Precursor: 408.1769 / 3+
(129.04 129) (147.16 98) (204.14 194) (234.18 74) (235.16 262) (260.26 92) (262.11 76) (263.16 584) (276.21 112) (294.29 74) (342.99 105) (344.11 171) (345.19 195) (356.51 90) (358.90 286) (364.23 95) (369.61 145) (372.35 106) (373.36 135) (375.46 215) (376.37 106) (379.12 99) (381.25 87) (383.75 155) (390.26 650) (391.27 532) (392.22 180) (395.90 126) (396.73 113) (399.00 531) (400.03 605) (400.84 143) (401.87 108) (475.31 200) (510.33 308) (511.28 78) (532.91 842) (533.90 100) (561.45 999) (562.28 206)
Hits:
  TGDDKGESNDGK: very high, 99%
Modifications: none
Elemental formula: C46H75N15O24
Calculated monoisotopic mass: 1221.5109 Da
Share of listed intensity explained: 29%
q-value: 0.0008
Fragment assignments: 561.45 is y11++; 532.91 is y10++; 510.33 is b10++; 475.31 is y9++; 204.14 is y2; 395.90 is b8++; 147.16 is y1

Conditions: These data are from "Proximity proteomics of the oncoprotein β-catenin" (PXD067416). Organism of origin: Homo sapiens. The proteins underwent trypsin digestion. Spectra from LTQ Orbitrap Velos, fragmentation method CID. Fragment masses are of low resolution, good to about 0.5 m/z.